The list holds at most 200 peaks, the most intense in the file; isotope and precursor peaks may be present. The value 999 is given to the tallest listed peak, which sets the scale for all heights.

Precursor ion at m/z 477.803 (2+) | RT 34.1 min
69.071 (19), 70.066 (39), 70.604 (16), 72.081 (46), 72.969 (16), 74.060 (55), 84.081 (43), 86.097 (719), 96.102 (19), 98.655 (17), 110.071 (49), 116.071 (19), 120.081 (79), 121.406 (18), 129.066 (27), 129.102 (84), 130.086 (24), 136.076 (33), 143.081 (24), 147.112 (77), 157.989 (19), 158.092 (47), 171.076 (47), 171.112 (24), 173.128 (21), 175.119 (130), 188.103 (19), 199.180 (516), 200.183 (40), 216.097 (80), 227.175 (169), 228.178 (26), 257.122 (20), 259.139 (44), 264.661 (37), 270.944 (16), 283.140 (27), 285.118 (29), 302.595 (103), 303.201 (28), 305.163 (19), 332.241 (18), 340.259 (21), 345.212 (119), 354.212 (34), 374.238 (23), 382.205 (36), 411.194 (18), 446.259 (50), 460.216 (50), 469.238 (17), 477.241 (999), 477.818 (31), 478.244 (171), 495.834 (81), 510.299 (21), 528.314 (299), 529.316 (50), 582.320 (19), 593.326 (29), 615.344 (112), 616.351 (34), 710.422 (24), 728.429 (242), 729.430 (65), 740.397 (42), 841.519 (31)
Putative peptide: IILSPGAGVK
Estimated confidence: 99%
Chemical formula: C44H79N11O12
Bond coverage: 7 of 9
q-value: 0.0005
Source protein: Peptidase M24 domain-containing protein (ASPBRDRAFT_210969, A0A1L9U6A5)
Taxon: Aspergillus brasiliensis
Precursor neutral mass: 953.591 Da
Order taken from the database: P5-G6, G8-V9
Peak annotations:
70.066: imm. P
72.081: imm. V
84.081: imm. K-NH3
86.097: imm. L/I
129.066: int GA
129.102: y1-H2O
130.086: y1-NH3
147.112: y1
199.180: a2
200.183: a2 M+1
227.175: b2
228.178: b2 M+1
264.661: y6^2
283.140: int PGAG
303.201: y3
340.259: b3
374.238: y4
382.205: int PGAGV
528.314: y6
529.316: y6 M+1
615.344: y7
616.351: y7 M+1
710.422: y8-H2O
728.429: y8
729.430: y8 M+1
841.519: y9

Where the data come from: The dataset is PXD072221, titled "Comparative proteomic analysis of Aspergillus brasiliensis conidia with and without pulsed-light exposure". Species: Aspergillus brasiliensis CBS 101740. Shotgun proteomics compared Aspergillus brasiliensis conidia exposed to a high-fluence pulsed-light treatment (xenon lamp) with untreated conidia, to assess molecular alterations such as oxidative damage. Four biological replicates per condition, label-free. Sample conditions: strain: CBS 101740; material: conidia; treatment: untreated control; dose: 0 J/cm2. Digestion was done with trypsin. The spectra were recorded on Q Exactive HF.